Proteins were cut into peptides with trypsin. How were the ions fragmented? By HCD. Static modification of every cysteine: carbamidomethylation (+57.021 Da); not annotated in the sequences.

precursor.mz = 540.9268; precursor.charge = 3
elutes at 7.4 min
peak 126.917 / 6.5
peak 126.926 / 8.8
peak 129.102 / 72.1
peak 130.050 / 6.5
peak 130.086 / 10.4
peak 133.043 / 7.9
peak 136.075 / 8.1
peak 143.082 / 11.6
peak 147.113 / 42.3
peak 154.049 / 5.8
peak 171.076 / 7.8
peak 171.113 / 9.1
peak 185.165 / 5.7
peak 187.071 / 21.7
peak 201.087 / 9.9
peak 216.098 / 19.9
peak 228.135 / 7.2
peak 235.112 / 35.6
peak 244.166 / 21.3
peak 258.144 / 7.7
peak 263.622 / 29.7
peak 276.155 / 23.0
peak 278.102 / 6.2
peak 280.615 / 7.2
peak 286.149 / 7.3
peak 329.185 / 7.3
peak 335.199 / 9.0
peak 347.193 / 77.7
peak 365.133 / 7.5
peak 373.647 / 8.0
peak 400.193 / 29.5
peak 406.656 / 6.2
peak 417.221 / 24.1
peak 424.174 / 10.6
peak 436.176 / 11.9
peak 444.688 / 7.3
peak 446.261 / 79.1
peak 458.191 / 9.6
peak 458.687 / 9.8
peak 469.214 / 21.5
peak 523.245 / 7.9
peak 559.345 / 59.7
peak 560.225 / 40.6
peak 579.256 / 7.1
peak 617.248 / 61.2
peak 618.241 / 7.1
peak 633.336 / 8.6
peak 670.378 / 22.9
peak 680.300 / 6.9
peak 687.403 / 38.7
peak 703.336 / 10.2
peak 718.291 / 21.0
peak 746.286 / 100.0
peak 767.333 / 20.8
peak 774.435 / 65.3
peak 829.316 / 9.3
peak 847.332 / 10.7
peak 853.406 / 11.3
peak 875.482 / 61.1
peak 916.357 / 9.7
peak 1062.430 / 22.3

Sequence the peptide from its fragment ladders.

The 3+ precursor ion, m/z 540.9268, has neutral mass 1619.759 Da.

y series | from C-terminus | start H2O + H+ (19.018):
y1 147.113: +128.095 = K
y2 276.155: +129.042 = E
y3 347.193: +71.038 = A
y4 446.261: +99.068 = V
y5 559.345: +113.084 = L/I
y6 687.403: +128.058 = Q
y7 774.435: +87.032 = S
y8 875.482: +101.047 = T
Step from the last y ion to MH+: 745.28 = residues left unassigned

b series, N-terminal residue first, counted from a proton (1.007):
b2 286.149: +285.142 = a gap (could be E + R, or V + W, in either order)
b3 400.193: +114.044 = N
b4 560.225: +160.032 = C(+57.02)
b5 617.248: +57.023 = G
b6 746.286: +129.038 = E
b7 847.332: +101.046 = T
b9 1062.430: +215.098 = a gap (could be N + T, or Q + S, in either order)

These steps get as far as [gap 285.142]NCGETSQLVAEK, leaving the gaps open. Mass does not tell L from I, so L stands for either.

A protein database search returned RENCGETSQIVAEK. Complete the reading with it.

RE weighs 285.144, for the gap of 285.142.
Total: 1619.757 Da calculated, 1619.759 Da from the precursor.

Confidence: 99%
Matched peaks: 746.286 b6; 446.261 y4; 347.193 y3; 129.102 y1-H2O; 774.435 y7; 617.248 b5; 875.482 y8; 559.345 y5; 147.113 y1; 560.225 b4; 687.403 y6; 400.193 b3; 276.155 y2; 670.378 y6-NH3; 1062.430 b9; 187.071 int. GE; 718.291 a6; 216.098 int. SQ; 847.332 b7; 424.174 b7++; 130.086 y1-NH3; 201.087 int. AE; 458.687 b8-H2O++; 916.357 b8-H2O; 829.316 b7-H2O; 171.113 int. VA; 335.199 y6-H2O++; 373.647 b6++; 133.043 C(cam) immonium; 258.144 y2-H2O; 365.133 b6-NH3++; 286.149 b2; 329.185 y3-H2O; 280.615 b4++; 579.256 b10-H2O++